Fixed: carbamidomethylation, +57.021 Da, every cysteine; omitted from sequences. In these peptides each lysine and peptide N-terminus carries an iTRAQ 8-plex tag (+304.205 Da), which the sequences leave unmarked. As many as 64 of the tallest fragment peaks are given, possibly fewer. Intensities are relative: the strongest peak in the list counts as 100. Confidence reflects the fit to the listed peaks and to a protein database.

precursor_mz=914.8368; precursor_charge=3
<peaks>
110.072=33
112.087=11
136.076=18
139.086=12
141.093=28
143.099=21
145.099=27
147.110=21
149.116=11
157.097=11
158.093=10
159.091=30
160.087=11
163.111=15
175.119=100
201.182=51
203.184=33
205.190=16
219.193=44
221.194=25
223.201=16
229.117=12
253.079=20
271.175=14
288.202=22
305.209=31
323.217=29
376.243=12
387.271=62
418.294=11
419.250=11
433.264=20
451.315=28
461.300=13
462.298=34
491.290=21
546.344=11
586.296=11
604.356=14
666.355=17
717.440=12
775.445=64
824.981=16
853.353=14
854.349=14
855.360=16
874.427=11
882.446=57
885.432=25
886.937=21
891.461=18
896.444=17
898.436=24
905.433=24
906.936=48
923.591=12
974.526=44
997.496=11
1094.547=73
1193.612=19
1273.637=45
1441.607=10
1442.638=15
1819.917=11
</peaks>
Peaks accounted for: [(112.087, "Imm-R-NH3"), (136.076, "Imm-Y"), (159.091, "Imm-W"), (462.298, "b2++"), (491.290, "b1+"), (546.344, "b4++"), (666.355, "y5+"), (775.445, "b8++"), (824.981, "b9++"), (896.444, "y7+"), (923.591, "b2+"), (997.496, "y8+"), (1094.547, "y9+"), (1193.612, "y10+"), (1819.917, "y16+")]
Proposed peptides: {"WKPATLEDVPTTETINRY": "probable, 90%"}
Elemental formula: C110[13C]14H196N30[15N]2O37 | Error: +1.3 ppm | Share of listed intensity explained: 23% | Bond coverage: 8 of 17 | Source protein: 3-hydroxyisobutyryl-CoA hydrolase, mitochondrial (C7M84_025410, A0A3R7QX48) | Position in protein: 327-344 | Species: Penaeus vannamei | Termini: one end was not made by the enzyme | Residues whose order the peaks leave open: P3-A4, T5-D8, T12-E13, T14-Y18

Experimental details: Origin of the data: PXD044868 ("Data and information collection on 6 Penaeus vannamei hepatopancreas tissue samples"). Sample species: Penaeus vannamei. Sample conditions: material: hepatopancreas; treatment: white spot syndrome virus infection; time: 12 h post infection. Enzymatic digestion was performed using trypsin. Instrument used: Q Exactive HF.